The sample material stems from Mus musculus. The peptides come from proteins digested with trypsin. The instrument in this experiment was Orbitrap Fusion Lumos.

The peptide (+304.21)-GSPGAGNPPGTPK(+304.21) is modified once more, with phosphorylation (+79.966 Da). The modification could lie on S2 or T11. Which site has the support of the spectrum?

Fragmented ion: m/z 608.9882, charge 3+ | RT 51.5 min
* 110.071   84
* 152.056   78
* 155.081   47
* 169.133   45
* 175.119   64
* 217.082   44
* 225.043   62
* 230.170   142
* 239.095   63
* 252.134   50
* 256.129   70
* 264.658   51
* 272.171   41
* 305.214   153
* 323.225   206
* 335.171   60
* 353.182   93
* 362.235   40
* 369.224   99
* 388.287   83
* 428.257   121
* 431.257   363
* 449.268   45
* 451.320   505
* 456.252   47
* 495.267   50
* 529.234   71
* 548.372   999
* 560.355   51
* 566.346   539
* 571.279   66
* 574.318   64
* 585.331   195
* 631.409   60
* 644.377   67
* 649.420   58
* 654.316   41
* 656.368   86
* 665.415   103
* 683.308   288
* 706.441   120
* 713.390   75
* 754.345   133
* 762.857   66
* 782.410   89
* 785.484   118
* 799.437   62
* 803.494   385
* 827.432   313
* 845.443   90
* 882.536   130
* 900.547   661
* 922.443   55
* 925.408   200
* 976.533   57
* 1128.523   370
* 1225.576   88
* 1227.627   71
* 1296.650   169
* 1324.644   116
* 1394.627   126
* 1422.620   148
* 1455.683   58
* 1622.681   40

Site assignment: S2 ((+304.21)-GS(+79.97)PGAGNPPGTPK(+304.21)). Take b4 at 683.308, y5 at 803.494 and y6 at 900.547: this evidence fits S2 and not T11.

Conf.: firm
Annotation:
int PG 155.081
int PPG 252.134
int PGT 256.129
cleaved tag 305.214
int PPGT 353.182
b1 362.235
b2-H3PO4 431.257
y1 451.320
b2 529.234
y2 548.372
b4-H3PO4 585.331
y3-H2O 631.409
y3 649.420
b5-H3PO4 656.368
b4 683.308
y4 706.441
b6-H3PO4 713.390
b5 754.345
y5-H2O 785.484
y5 803.494
b7-H3PO4 827.432
y6-H2O 882.536
y6 900.547
b7 925.408